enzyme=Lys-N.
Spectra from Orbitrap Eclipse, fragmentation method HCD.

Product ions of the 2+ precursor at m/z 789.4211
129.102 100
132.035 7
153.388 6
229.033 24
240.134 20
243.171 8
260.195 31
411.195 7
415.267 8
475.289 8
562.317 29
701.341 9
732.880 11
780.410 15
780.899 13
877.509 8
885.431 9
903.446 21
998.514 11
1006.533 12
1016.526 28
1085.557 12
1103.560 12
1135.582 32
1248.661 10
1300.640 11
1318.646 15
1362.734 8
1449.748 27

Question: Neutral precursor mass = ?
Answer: 1576.828 Da, where the mass equals 2 times (m/z − 1.00728).

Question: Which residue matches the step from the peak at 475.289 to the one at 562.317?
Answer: gap=87.028; residue=serine (S); residue mass=87.032

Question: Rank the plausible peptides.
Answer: KSNIEETTISSQKI (near certain, 99%)

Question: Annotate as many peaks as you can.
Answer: 243.171: y2-NH3 | 260.195: y2 | 475.289: y4 | 562.317: y5 | 701.341: b6 | 780.410: precursor-H2O²⁺ | 780.899: precursor-NH3²⁺ | 877.509: y8 | 885.431: b8-H2O | 903.446: b8 | 998.514: b9-H2O | 1006.533: y9 | 1016.526: b9 | 1085.557: b10-H2O | 1103.560: b10 | 1135.582: y10 | 1248.661: y11 | 1300.640: b12-H2O | 1318.646: b12 | 1362.734: y12 | 1449.748: y13